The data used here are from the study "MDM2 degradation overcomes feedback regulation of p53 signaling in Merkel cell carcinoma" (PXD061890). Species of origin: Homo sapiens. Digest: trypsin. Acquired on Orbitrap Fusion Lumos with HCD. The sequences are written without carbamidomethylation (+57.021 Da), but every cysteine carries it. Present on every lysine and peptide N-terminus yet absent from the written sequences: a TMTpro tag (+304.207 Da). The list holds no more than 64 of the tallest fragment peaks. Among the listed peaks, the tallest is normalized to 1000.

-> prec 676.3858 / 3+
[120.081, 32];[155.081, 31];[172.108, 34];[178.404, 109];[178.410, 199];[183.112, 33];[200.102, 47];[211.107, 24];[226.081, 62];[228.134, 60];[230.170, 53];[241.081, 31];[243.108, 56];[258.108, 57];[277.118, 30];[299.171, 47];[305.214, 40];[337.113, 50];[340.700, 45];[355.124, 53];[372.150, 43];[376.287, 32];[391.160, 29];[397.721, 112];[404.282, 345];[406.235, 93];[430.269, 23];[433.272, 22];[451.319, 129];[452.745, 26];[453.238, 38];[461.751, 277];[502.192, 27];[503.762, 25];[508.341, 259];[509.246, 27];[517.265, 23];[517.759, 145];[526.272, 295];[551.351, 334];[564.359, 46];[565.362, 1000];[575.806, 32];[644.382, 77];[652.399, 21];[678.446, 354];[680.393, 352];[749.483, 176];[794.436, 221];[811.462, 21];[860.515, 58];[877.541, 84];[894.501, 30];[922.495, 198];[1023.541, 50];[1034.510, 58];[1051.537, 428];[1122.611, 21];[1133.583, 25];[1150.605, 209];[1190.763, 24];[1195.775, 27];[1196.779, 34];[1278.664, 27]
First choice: VFENQEVQAIGGK, probability 99%
PTMs: only the fixed ones
Calculated monoisotopic mass: 2026.1344 Da
Error: +0.6 ppm
Cleavages seen: 12 of 12
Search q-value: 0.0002
Source protein: Cell cycle checkpoint protein RAD17 (RAD17, O75943)
Position in protein: 378-390
Species: Homo sapiens
Precursor neutral mass: 2026.136 Da
Order not shown by the fragments: none
Annotation:
[120.081, 32] [Imm-F];[155.081, 31] [?];[172.108, 34] [int QA-CO];[178.404, 109] [?];[178.410, 199] [?];[183.112, 33] [?];[200.102, 47] [int QA];[211.107, 24] [?];[226.081, 62] [?];[228.134, 60] [int VQ];[230.170, 53] [?];[241.081, 31] [?];[243.108, 56] [int NQ];[258.108, 57] [int QE];[277.118, 30] [int FE];[299.171, 47] [int VQA];[305.214, 40] [cleaved tag];[337.113, 50] [?];[340.700, 45] [?];[355.124, 53] [?];[372.150, 43] [int ENQ];[376.287, 32] [a1];[391.160, 29] [int FEN];[397.721, 112] [?];[404.282, 345] [b1];[406.235, 93] [?];[430.269, 23] [?];[433.272, 22] [?];[451.319, 129] [y1];[452.745, 26] [?];[453.238, 38] [?];[461.751, 277] [?];[502.192, 27] [?];[503.762, 25] [?];[508.341, 259] [y2];[509.246, 27] [?];[517.265, 23] [?];[517.759, 145] [?];[526.272, 295] [?];[551.351, 334] [b2];[564.359, 46] [?];[565.362, 1000] [y3];[575.806, 32] [?];[644.382, 77] [?];[652.399, 21] [a3];[678.446, 354] [y4];[680.393, 352] [b3];[749.483, 176] [y5];[794.436, 221] [b4];[811.462, 21] [?];[860.515, 58] [y6-NH3];[877.541, 84] [y6];[894.501, 30] [a5];[922.495, 198] [b5];[1023.541, 50] [a6];[1034.510, 58] [b6-NH3];[1051.537, 428] [b6];[1122.611, 21] [a7];[1133.583, 25] [b7-NH3];[1150.605, 209] [b7];[1190.763, 24] [?];[1195.775, 27] [?];[1196.779, 34] [?];[1278.664, 27] [b8]